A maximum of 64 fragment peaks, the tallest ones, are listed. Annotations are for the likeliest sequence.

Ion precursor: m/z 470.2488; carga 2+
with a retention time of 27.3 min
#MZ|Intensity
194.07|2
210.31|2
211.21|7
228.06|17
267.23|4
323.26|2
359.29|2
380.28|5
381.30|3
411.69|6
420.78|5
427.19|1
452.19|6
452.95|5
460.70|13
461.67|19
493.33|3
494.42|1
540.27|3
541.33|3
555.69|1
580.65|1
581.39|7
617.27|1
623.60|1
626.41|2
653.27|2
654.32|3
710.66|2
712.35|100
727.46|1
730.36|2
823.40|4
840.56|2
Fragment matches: 323.26 -> y_3 +LGK(+6), 452.19 -> y_4 +E, 581.39 -> y_5 +E, 712.35 -> y_6 +M, 840.56 -> y_7 +Q, 420.78 -> y_7++, 228.06 -> b_2 +VQ, 617.27 -> b_5 +MEE, 730.36 -> b_6 +L, 823.40 -> y_7-NH3, 211.21 -> b_2-NH3
Assignment: VQMEELGK(+6) [99%]
Monoisotopic mass: 938.4838 Da
Precursor mass error: -0.9 ppm
Bonds covered: 6 of 7
Protein match: Plectin (Plec, Q9QXS1)
Organism: Mus musculus
Precursor neutral mass: 938.483 Da
Residues whose order the peaks leave open: G7-K8

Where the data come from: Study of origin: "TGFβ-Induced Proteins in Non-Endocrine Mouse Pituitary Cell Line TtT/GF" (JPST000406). The sample is from Mus musculus. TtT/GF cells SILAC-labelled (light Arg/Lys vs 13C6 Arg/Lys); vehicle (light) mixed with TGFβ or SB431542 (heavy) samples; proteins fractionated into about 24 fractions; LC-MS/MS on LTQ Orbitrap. Conditions of this sample: strain: TtT/GF; material: cultured cells; silac mix: vehicle (light) and SB431542 TGFβ receptor I inhibitor (heavy); fraction: fraction 4. Proteins were proteolysed with trypsin. Mass spectrometer used: LTQ Orbitrap. Fragment masses are of low resolution, good to about 0.5 m/z.